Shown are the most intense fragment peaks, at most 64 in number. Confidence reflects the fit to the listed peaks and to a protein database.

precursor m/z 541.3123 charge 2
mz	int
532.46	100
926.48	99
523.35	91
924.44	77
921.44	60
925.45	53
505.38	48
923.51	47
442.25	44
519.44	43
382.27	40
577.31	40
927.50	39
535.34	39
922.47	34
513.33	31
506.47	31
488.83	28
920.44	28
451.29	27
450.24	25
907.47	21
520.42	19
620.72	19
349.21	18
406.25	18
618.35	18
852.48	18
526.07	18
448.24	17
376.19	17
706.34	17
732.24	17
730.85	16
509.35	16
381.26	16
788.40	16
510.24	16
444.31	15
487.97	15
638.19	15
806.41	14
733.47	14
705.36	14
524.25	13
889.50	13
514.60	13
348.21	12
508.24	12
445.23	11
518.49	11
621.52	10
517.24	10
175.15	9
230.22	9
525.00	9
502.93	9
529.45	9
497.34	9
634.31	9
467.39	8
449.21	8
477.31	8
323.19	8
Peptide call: (tmtpro)-AEISTTR (prob. 0.98)
Elemental formula: C39[13C]7H81N11[15N]2O16
Mass error: +0.1 ppm
Explained intensity: 22%
Bonds covered: 6 of 6
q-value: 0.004
Precursor neutral mass: 1080.610 Da
Order taken from the database: none
Explained peaks:
| m/z | ion |
|---|---|
| 175.15 | y1 |
| 348.21 | a1 |
| 376.19 | b1 |
| 477.31 | a2 |
| 505.38 | b2 |
| 532.46 | prec-H2O^2 |
| 577.31 | y5 |
| 618.35 | b3 |
| 705.36 | b4 |
| 706.34 | y6 |
| 788.40 | b5-H2O |
| 806.41 | b5 |
| 889.50 | b6-H2O |
| 907.47 | b6 |

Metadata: Source species: Homo sapiens. Conditions of this sample: strain: HEK293; material: streptavidin pulldown of cell lysate; extract: biotinylated proteins (BASU proximity labelling, streptavidin enrichment); mixed conditions: ZIKV sfRNA-BoxB or control RNA motif, Zika virus or mock infection. Enzymatic digestion was performed using trypsin. The instrument was Q Exactive HF, and the fragmentation method was CID. Fragments were measured at unit resolution, so match them within 0.5 m/z.